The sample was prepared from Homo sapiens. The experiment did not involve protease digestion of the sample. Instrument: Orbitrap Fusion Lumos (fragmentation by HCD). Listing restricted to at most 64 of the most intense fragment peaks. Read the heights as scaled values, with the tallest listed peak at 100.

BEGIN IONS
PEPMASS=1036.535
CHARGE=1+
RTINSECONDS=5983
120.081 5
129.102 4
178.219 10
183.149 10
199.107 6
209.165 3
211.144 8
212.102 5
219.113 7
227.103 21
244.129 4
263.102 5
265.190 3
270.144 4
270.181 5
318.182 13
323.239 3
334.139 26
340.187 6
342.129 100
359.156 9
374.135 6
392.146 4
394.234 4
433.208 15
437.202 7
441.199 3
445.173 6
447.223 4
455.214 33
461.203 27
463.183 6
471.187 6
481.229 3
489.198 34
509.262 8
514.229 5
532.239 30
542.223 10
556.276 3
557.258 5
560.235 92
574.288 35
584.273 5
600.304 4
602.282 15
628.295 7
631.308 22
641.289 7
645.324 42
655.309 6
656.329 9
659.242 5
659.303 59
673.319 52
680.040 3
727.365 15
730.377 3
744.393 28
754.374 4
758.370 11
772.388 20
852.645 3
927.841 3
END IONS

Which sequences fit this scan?
LPEDFAVVF
Match probability: 0.99

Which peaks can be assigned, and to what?
673.32 b6
645.32 a6
574.29 a5
455.21 b4
744.39 a7
772.39 b7
602.28 b5
183.15 a2
211.14 b2
437.20 b4-H2O
655.31 b6-H2O
340.19 b3
120.08 F immonium
584.27 b5-H2O
754.37 b7-H2O

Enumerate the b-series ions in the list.
b2, b3, b4, b5, b6 and b7.

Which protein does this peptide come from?
DnaJ homolog subfamily C member 13 (DNAJC13, O75165), residues 1963 to 1971.

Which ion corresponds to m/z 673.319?
m/z 673.319 is identified as b6, representing the first 6 residues (LPEDFA), charge 1+.